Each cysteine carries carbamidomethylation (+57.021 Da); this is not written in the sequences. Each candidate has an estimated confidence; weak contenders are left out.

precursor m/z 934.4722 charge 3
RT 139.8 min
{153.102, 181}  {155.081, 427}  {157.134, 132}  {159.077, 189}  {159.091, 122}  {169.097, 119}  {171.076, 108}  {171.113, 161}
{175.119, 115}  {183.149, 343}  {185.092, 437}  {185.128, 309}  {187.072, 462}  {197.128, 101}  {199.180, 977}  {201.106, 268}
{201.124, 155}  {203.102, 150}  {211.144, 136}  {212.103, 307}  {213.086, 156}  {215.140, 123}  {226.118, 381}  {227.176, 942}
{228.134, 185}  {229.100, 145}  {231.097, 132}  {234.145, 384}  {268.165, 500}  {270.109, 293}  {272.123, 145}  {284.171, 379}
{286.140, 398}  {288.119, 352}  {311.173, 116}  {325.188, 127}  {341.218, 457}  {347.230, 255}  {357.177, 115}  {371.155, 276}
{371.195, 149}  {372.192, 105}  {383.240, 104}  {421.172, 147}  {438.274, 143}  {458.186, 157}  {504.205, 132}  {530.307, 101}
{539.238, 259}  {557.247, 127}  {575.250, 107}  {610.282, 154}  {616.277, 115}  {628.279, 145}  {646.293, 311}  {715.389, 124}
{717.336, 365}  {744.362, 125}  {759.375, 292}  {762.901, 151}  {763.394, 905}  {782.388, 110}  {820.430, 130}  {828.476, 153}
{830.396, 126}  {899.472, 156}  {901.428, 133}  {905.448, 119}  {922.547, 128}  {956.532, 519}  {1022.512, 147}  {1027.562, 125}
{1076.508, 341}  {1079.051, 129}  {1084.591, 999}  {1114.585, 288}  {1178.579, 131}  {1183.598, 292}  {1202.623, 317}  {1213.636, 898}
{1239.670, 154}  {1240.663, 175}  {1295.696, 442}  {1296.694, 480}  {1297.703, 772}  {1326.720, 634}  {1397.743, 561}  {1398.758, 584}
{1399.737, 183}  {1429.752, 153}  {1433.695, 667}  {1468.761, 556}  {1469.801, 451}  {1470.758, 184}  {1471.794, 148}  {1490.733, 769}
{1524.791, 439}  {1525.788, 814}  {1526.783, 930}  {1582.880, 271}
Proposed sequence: GETTSVALTEACLAAIEGAGALNAFVHK
Chance of being right: 0.99
Alternatives: none close
Modified residues: only the fixed ones | Formula: C121H197N33O41S | Calculated monoisotopic mass: 2800.4065 Da | Bonds covered: 15 of 27 | Neutral mass: 2800.395 Da | Order taken from the database: G1-E2, T4-A7, T9-A14, G20-A21, N23-A24, H27-K28
Assignments:
159.077 → a2
187.072 → b2
270.109 → b3-H2O
284.171 → y2
288.119 → b3
371.155 → b4-H2O
371.195 → int(AIEG)
383.240 → y3
458.186 → b5-H2O
530.307 → y4
557.247 → b6-H2O
646.293 → b7
715.389 → y6
759.375 → b8
828.476 → y7
956.532 → y9
1027.562 → y10
1084.591 → y11
1213.636 → y12
1326.720 → y13
1397.743 → y14
1398.758 → y14 iso1

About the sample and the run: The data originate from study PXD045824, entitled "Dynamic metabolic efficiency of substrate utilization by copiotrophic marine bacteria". Species listed for the study: Alteromonas macleodii and Ruegeria pomeroyi DSS-3. Sample conditions: strain: DSS-3; material: cells; medium: acetate. For digestion, trypsin was used. Mass spectrometer used: Orbitrap Fusion.